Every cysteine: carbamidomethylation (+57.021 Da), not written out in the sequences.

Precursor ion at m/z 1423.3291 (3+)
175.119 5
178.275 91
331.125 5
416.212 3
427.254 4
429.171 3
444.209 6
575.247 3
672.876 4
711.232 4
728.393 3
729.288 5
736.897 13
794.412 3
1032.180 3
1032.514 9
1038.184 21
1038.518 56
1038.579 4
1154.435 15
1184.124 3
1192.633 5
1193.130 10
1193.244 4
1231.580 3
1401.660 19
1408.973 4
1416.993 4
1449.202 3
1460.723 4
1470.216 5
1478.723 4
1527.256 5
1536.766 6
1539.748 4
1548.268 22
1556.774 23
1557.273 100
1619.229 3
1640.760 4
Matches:
1) SENLMDTTM[Oxidation]DPPSSMNDALREVVEDETELFPPNLTRR via the M+2 peak (confidence 80%)
2) SENLM[Oxidation]DTTMDPPSSMNDALREVVEDETELFPPNLTRR via the M+2 peak (confidence 5%)
Source protein: DNA replication licensing factor MCM7 (MCM7, P38132)
Species: Saccharomyces cerevisiae
Measured neutral mass: 4266.965 Da (M+2 peak)
Fragment annotation, assuming the first:
  175.119 y1+
  427.254 y7++
  736.897 y12++
  794.412 y13++
  1192.633 y20++
  1556.774 y27++
  331.125 b3+
  444.209 b4+
  575.247 b5+
  1154.435 b10+
  1184.124 y20-NH3++
  1548.268 y27-NH3++
  416.212 a4+
  1416.993 p-NH3+++
  1193.130 y20++ isotope
  1557.273 y27++ isotope

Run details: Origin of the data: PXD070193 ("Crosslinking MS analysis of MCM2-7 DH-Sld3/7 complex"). organism=Saccharomyces cerevisiae. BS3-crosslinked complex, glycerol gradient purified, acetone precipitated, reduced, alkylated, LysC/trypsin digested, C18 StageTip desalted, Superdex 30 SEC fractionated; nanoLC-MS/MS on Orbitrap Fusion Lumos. Sample details: run type: fraction series; material: purified MCM2-7 double hexamer-Sld3/Sld7 protein complex; treatment: BS3 crosslinking; dose: 5 mM BS3; extract: tryptic peptides, size exclusion enriched crosslinked peptides; fraction: SEC fraction 5. For digestion, trypsin was used. Instrument of acquisition: Orbitrap Fusion Lumos.